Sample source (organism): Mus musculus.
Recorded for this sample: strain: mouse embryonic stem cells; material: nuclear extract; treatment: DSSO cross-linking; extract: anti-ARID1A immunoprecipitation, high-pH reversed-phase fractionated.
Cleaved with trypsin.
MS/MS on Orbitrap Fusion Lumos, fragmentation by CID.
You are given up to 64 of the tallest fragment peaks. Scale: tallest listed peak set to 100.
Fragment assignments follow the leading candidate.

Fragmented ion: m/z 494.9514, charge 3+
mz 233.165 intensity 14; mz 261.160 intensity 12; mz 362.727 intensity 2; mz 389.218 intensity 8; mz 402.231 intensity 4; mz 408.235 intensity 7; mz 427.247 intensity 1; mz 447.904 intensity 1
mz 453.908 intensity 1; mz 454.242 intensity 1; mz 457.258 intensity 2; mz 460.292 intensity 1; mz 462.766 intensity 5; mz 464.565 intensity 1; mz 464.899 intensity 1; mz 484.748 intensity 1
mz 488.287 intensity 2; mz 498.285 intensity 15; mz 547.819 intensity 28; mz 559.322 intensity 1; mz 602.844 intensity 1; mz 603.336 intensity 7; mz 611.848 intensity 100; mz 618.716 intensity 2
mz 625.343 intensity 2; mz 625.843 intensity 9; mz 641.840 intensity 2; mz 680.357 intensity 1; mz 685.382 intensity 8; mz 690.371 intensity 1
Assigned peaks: {"362.727": "y6^2+", "427.247": "y7^2+ +E", "462.766": "y8^2+ +A", "498.285": "y9^2+ +A", "547.819": "y10^2+ +V", "611.848": "y11^2+ +Q", "408.235": "y11^3+", "685.382": "y12^2+ +F", "457.258": "y12^3+", "261.160": "b2 +LF", "389.218": "b3 +Q", "488.287": "b4 +V", "559.322": "b5 +A", "602.844": "y11-18^2+", "603.336": "y11-17^2+", "233.165": "a2", "460.292": "a4"}
Best match: LFQVAAELPKNPR
ID confidence: confident, 99%
Also possible: nothing close
Elemental formula: C68H111N19O18
Theoretical neutral mass: 1481.8354 Da
Intensity explained: 88%
Backbone bonds with an ion: 7 of 12
Observed mass: 1481.832 Da
Stretches of unproven order: L8-R13